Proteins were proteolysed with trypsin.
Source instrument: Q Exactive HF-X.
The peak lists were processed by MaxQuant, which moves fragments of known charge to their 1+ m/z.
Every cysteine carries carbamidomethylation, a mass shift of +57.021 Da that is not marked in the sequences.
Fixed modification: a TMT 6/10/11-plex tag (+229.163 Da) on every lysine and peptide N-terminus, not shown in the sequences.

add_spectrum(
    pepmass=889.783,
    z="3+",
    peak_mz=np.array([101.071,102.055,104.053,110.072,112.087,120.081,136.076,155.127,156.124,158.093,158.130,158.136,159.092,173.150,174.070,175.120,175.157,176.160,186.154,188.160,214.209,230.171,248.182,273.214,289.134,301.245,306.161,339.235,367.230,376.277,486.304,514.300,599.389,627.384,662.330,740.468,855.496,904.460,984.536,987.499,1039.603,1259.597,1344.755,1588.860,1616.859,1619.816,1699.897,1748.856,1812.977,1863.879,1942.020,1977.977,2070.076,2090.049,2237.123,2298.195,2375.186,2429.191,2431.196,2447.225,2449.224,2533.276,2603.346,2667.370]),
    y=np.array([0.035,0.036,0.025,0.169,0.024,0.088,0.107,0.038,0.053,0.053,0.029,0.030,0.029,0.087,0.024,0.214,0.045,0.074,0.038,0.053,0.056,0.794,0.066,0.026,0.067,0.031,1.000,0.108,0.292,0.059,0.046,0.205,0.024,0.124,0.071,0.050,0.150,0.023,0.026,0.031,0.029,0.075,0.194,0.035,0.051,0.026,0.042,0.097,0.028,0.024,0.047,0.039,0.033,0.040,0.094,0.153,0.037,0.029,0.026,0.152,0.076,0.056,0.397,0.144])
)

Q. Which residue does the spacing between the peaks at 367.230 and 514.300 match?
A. The gap equals 147.070 and corresponds to phenylalanine (F), which has a residue mass of 147.068.

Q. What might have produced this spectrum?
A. HFILDECDKM(+15.99)LEQLDMR 99%

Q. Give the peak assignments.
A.
imm Q: 101.071
imm E: 102.055
imm M: 104.053
imm H: 110.072
imm R-NH3: 112.087
imm F: 120.081
y1-NH3: 158.093
y1: 175.120
cleaved tag: 230.171
y2-NH3: 289.134
y2: 306.161
a1: 339.235
b1: 367.230
a2: 486.304
b2: 514.300
a3: 599.389
b3: 627.384
y5: 662.330
b4: 740.468
b5: 855.496
y7: 904.460
b6: 984.536
y8-CH4SO: 987.499
b8: 1259.597
y9-CH4SO: 1344.755
a9: 1588.860
b9: 1616.859
y11-CH4SO: 1619.816
b10-CH4SO: 1699.897
y12-CH4SO: 1748.856
b11-CH4SO: 1812.977
y13-CH4SO: 1863.879
b12-CH4SO: 1942.020
b13-CH4SO: 2070.076
y15-CH4SO: 2090.049
y16-CH4SO: 2237.123
b15-CH4SO: 2298.195

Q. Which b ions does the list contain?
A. b1, b2, b3, b4, b5, b6, b8 and b9.

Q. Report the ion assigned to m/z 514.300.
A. It is b2 at m/z 514.300: the first 2 residues (HF), charge 1+.